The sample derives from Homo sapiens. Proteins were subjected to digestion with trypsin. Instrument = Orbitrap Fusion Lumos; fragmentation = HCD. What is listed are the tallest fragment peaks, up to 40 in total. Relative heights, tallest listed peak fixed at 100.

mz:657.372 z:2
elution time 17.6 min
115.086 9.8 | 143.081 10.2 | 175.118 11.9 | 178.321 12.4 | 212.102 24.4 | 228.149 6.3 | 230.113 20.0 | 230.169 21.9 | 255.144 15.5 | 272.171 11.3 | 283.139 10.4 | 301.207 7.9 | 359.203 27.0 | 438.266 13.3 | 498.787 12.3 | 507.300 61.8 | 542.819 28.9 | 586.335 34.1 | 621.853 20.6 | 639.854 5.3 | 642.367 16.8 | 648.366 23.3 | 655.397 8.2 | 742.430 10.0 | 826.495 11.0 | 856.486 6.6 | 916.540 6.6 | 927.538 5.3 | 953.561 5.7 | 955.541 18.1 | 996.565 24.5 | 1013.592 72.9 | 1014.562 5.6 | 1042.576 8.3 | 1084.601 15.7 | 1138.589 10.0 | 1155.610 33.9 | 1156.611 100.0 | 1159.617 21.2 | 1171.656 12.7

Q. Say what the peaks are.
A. {"175.118": "y1", "272.171": "y2", "359.203": "y3", "916.540": "y6", "1013.592": "y7", "507.300": "y7++", "542.819": "y8++", "1171.656": "y9", "586.335": "y9++", "621.853": "y10++", "143.081": "b2", "230.113": "b3", "826.495": "b7", "955.541": "b8", "1042.576": "b9", "255.144": "y2-NH3", "996.565": "y7-NH3", "498.787": "y7-NH3++", "212.102": "b3-H2O", "283.139": "b4-H2O", "115.086": "a2", "927.538": "a8", "648.366": "precursor-H2O++", "655.397": "PAK(tmt)E internal", "742.430": "PAK(tmt)ES internal", "230.169": "intact tag"}

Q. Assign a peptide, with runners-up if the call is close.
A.
* AASAPAK(tmt)ESPR | 99%

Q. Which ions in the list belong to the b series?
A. b2, b3, b7, b8 and b9.